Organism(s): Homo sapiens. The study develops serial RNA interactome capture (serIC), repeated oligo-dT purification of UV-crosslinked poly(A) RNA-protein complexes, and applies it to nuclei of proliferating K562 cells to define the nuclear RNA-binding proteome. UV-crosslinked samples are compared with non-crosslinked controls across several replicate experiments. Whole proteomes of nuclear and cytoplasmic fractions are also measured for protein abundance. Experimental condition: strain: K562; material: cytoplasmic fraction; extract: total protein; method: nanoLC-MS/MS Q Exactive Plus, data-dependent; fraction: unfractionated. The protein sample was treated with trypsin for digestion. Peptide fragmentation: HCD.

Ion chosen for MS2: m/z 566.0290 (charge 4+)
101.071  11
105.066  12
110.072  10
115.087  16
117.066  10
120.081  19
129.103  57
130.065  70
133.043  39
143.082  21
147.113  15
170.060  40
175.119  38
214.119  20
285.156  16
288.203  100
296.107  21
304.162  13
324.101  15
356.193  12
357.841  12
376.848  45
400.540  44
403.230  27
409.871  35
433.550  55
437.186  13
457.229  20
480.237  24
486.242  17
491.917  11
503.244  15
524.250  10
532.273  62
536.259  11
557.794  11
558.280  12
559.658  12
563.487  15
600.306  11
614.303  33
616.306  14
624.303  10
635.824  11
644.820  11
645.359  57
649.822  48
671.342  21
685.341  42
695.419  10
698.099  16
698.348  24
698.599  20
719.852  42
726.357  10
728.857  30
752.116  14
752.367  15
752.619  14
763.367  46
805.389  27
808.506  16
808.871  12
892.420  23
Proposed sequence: RNYSREQHGVAASC[Carbamidomethyl]LEDLR (99%)
Mods: carbamidomethylation on C14 | Explained intensity: 53% | Backbone bonds with an ion: 11 of 18 | Protein: DNA fragmentation factor subunit alpha (DFFA, O00273) | Location: 25-43
Fragment matches:
101.071  11 <immonium Q>
105.066  12 <unknown>
110.072  10 <immonium H>
115.087  16 <int AA-CO>
117.066  10 <unknown>
120.081  19 <unknown>
129.103  57 <unknown>
130.065  70 <unknown>
133.043  39 <immonium C(cam)>
143.082  21 <int AA>
147.113  15 <unknown>
170.060  40 <unknown>
175.119  38 <y1>
214.119  20 <unknown>
285.156  16 <unknown>
288.203  100 <y2>
296.107  21 <unknown>
304.162  13 <unknown>
324.101  15 <unknown>
356.193  12 <unknown>
357.841  12 <b8+++>
376.848  45 <b9+++>
400.540  44 <unknown>
403.230  27 <y3>
409.871  35 <b10+++>
433.550  55 <b11+++>
437.186  13 <unknown>
457.229  20 <b12+++>
480.237  24 <unknown>
486.242  17 <b13+++>
491.917  11 <unknown>
503.244  15 <unknown>
524.250  10 <unknown>
532.273  62 <y4>
536.259  11 <b8++>
557.794  11 <unknown>
558.280  12 <y10-H2O++>
559.658  12 <unknown>
563.487  15 <unknown>
600.306  11 <unknown>
614.303  33 <b10++>
616.306  14 <unknown>
624.303  10 <unknown>
635.824  11 <unknown>
644.820  11 <unknown>
645.359  57 <y5>
649.822  48 <b11++>
671.342  21 <unknown>
685.341  42 <b12++>
695.419  10 <unknown>
698.099  16 <unknown>
698.348  24 <unknown>
698.599  20 <unknown>
719.852  42 <b13-H2O++>
726.357  10 <unknown>
728.857  30 <b13++>
752.116  14 <unknown>
752.367  15 <unknown>
752.619  14 <unknown>
763.367  46 <unknown>
805.389  27 <y6>
808.506  16 <unknown>
808.871  12 <b14++>
892.420  23 <y7>